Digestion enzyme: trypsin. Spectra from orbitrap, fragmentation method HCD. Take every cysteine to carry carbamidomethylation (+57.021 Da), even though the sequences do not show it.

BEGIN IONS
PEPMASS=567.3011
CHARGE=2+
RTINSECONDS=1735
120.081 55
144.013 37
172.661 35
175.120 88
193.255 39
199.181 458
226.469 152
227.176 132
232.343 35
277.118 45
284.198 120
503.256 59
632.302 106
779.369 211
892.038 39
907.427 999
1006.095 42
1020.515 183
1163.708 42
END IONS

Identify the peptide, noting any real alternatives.
ILGAFEQAER
Confidence in the match: 99%

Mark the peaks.
175.12: y1 | 503.26: y4 | 632.30: y5 | 779.37: y6 | 907.43: y8 | 1020.52: y9 | 227.18: b2 | 284.20: b3 | 199.18: a2 | 277.12: internal-FE | 120.08: imm F

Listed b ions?
b2 and b3.

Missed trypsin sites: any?
None were missed.

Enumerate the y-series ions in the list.
y1, y4, y5, y6, y8 and y9.

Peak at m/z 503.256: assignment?
m/z 503.256 is identified as y4, representing the last 4 residues (QAER), charge 1+.